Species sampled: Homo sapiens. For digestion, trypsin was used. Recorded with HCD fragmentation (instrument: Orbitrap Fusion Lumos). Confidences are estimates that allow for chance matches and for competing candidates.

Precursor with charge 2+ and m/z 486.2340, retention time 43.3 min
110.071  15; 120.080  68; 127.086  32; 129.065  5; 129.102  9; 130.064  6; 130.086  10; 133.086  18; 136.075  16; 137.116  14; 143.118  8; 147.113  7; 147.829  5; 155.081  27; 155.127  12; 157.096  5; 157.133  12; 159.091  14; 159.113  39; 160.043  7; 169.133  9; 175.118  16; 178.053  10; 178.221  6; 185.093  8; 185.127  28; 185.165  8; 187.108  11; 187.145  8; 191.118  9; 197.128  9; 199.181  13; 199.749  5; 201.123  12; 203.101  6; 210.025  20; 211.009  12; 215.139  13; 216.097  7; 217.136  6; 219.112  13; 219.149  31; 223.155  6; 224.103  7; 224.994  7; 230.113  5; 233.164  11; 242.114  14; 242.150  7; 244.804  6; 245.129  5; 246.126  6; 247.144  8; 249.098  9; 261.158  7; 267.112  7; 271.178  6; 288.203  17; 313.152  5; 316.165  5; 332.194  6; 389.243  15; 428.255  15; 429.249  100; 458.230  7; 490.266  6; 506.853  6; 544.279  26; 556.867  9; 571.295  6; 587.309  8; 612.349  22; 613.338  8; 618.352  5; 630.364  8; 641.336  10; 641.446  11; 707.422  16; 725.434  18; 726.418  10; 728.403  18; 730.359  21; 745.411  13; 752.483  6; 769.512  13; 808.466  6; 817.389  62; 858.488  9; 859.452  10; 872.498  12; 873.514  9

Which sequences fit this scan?
GPSWDPFR(+10)
Confidence: confident, 99%

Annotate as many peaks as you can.
y3 429.249, Imm-F 120.080, y6 817.389, a2 127.086, y1 185.127, b2 155.081, y4 544.279, y5 730.359, Imm-W 159.091, b3 242.114, b3-H2O 224.103, y2 332.194